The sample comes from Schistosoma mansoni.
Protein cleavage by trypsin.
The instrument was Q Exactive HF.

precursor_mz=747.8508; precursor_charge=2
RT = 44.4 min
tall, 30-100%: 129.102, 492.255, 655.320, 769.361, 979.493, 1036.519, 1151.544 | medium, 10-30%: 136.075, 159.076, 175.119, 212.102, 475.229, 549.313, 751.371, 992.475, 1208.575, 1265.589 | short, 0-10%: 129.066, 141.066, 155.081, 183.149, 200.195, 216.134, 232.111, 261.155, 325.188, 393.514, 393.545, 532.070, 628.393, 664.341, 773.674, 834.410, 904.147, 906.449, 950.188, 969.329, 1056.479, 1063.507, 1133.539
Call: ASAGGDGPLNYPGYR
Confidence in the match: firm, 99%
Alternative assignments: n/a
Modified residues: none | Precursor error: -1.9 ppm | Bond coverage: 10 of 14 | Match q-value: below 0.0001
Ions assigned: {"AG internal": 129.066, "Imm-Y": 136.075, "b2-H2O": 141.066, "GP internal": 155.081, "b2": 159.076, "y1": 175.119, "b3-H2O": 212.102, "PLN internal": 325.188, "y4-NH3": 475.229, "y4": 492.255, "y5": 655.320, "y6": 769.361, "y8": 979.493, "y9": 1036.519, "y10-H2O": 1133.539, "y10": 1151.544, "y11": 1208.575, "y12": 1265.589}